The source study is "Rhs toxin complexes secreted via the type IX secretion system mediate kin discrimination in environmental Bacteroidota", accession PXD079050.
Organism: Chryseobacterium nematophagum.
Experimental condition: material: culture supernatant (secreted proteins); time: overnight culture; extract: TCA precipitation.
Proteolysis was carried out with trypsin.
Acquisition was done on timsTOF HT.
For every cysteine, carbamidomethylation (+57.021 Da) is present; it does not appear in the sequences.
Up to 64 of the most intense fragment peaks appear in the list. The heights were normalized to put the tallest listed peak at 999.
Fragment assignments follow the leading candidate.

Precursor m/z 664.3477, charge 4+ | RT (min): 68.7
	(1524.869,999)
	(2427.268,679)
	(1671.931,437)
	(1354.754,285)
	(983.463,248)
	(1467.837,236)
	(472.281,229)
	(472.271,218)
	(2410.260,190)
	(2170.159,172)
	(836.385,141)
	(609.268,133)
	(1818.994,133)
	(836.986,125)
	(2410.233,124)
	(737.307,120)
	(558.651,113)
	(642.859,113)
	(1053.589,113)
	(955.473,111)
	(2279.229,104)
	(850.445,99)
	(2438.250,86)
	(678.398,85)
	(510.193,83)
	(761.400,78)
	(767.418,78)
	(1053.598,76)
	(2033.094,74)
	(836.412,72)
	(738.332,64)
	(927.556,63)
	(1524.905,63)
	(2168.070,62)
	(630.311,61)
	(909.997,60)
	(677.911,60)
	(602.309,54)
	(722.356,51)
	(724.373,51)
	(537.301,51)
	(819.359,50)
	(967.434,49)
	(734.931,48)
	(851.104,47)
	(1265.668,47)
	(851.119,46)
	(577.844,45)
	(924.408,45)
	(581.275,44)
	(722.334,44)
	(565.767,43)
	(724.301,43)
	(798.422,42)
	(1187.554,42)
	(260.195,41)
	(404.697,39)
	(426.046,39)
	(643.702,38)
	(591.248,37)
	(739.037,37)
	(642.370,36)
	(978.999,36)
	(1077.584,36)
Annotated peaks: 260.195 = y2, 472.281 = y4, 510.193 = EQHD internal, 565.767 = b9^2, 577.844 = y10^2, 642.370 = y11^2, 737.307 = b6, 819.359 = b7-17, 836.385 = b7, 909.997 = y16^2, 927.556 = y8, 983.463 = b8, 1187.554 = b10, 1354.754 = y12, 1467.837 = y13, 1524.869 = y14, 1671.931 = y15, 1818.994 = y16, 2033.094 = y18, 2170.159 = y19, 2410.233 = y21-17, 2427.268 = y21
Best candidate: NIEQHDVFFGIAENLKDLVPDIK (very high)
Modified residues: none; Intensity explained: 59%; Observed mass: 2653.362 Da; Residues the ladder does not order: N1-I2, E3-Q4, N14-L15, K16-V19, P20-D21, I22-K23